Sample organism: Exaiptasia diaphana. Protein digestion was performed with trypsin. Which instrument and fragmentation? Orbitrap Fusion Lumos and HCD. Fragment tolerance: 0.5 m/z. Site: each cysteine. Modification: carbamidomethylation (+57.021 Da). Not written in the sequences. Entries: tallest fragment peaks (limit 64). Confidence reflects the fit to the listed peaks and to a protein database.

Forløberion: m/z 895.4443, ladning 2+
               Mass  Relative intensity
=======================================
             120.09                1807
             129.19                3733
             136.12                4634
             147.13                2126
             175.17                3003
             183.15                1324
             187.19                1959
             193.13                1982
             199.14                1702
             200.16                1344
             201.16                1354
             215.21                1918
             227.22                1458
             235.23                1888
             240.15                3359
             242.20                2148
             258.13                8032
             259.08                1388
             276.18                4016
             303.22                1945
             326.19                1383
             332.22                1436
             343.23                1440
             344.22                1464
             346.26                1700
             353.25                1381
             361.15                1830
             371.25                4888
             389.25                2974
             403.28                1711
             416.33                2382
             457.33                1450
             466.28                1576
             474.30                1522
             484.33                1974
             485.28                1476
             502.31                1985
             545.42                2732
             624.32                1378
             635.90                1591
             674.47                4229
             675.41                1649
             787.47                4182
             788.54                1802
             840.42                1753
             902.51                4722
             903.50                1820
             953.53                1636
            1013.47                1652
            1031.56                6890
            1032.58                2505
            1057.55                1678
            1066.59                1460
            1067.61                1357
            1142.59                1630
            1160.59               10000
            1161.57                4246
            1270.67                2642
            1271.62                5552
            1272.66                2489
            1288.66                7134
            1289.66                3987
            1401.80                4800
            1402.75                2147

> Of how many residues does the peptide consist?
The peptide is 15 residues long.

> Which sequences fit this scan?
SSTLLQEEDIEEIQR
Assignment confidence: near certain, 99%

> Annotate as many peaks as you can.
303.22 y2, 416.33 y3, 545.42 y4, 674.47 y5, 787.47 y6, 902.51 y7, 1031.56 y8, 1160.59 y9, 1288.66 y10, 1401.80 y11, 276.18 b3, 389.25 b4, 502.31 b5, 1142.59 y9-H2O, 1270.67 y10-H2O, 1271.62 y10-NH3, 258.13 b3-H2O, 371.25 b4-H2O, 484.33 b5-H2O, 147.13 a2, 474.30 a5, 175.17 y1 or b2, 675.41 y5 13C, 788.54 y6 13C, 903.50 y7 13C, 1032.58 y8 13C, 1161.57 y9 13C, 1272.66 y10-NH3 13C, 1289.66 y10 13C, 1402.75 y11 13C

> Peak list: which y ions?
y2, y3, y4, y5, y6, y7, y8, y9, y10 and y11.

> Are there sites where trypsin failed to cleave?
Missed sites: 0.